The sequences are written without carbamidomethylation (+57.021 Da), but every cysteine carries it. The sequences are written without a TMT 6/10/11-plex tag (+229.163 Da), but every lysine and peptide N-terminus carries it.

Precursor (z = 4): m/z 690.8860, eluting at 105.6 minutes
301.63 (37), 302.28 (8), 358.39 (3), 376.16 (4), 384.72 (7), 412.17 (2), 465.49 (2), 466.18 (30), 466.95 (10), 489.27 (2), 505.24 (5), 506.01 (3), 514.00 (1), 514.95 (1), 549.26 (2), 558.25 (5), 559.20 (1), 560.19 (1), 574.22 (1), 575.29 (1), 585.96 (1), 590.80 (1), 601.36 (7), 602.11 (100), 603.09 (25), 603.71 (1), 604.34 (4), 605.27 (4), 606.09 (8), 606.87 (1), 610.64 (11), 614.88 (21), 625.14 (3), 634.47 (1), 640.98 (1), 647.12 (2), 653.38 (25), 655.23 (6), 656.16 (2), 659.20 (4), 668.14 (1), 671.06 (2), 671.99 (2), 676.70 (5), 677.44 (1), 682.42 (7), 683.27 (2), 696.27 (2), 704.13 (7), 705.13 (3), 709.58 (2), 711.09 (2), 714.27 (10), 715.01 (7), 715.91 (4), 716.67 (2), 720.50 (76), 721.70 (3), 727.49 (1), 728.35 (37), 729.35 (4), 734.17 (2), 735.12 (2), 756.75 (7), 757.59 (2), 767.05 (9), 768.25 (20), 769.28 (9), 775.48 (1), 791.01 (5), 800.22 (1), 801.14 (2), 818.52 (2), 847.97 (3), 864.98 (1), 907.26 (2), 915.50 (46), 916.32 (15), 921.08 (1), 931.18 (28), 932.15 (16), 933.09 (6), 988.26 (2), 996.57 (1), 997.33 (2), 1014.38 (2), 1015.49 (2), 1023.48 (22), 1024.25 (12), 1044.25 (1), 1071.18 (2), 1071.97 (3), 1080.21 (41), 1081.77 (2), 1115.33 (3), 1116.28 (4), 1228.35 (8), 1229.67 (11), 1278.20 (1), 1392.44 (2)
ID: NPDVLYPSLNIGSFDLAIPEK, 0.99
Mods: only the fixed ones; Molecular formula: C122[13C]8H204N26[15N]2O37; Precursor error: -0.1 ppm; Explained intensity: 59%; Bond coverage: 13 of 20; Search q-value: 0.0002; Species: Mus musculus; Neutral mass: 2759.515 Da
Ion assignments:
602.11 y3
915.50 y15²⁺
1080.21 b18²⁺
301.63 y3²⁺
728.35 b11²⁺
466.18 b6²⁺
931.18 b6 or b15²⁺
653.38 y10²⁺
603.09 y3 13C
1023.48 b17²⁺
614.88 b9²⁺
768.25 b5
769.28 b5 13C
767.05 y12²⁺
1228.35 b9
756.75 b12²⁺
655.23 b4
505.24 y2
376.16 y1
1115.33 b8
656.16 b4 13C
709.58 y11²⁺
1014.38 y7

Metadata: Organism of origin: Mus musculus. The digest was prepared with trypsin. Acquired with CID fragmentation. MS2 resolution: low (0.5 m/z tolerance).